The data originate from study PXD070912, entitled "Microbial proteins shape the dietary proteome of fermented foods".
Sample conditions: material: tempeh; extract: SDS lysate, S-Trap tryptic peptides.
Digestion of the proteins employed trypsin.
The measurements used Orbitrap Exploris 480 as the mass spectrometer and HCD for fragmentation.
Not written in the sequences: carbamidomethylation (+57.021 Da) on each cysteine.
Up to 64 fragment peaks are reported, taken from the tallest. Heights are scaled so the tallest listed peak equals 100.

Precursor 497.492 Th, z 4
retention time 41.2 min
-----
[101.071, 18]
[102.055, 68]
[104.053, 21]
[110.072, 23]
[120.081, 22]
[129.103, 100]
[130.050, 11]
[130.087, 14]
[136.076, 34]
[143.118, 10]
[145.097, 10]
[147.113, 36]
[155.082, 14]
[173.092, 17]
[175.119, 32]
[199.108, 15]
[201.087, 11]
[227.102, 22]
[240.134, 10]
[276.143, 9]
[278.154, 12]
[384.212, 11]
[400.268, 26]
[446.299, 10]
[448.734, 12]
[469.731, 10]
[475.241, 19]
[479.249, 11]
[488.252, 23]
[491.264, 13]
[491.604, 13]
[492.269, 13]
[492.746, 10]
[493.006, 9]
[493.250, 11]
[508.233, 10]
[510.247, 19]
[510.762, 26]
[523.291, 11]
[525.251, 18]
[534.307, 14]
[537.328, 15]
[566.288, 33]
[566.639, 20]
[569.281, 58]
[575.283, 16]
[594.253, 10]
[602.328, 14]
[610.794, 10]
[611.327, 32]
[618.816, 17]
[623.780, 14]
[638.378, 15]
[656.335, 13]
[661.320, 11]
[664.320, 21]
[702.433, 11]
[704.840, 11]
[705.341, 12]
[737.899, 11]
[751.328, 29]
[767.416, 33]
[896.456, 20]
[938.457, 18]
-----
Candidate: SKEYAGDVAQN[+0.9840]AKDYAQK
Confidence in the match: weak
Also possible: SKEYAGDVAQNAKDYAQ[+0.9840]K (weak)
Precursor neutral mass: 1985.939 Da
Peak assignments (best match): 101.071: imm. Q, 102.055: imm. E, 129.103: y1-18, 130.087: y1-17, 136.076: imm. Y, 147.113: y1, 173.092: b3^2, 199.108: b2-17, 469.731: y8^2, 491.264: y4-18, 525.251: b10^2, 569.281: y10^2, 618.816: y11^2, 704.840: y13^2, 705.341: y13^2 iso1, 751.328: b7, 938.457: y8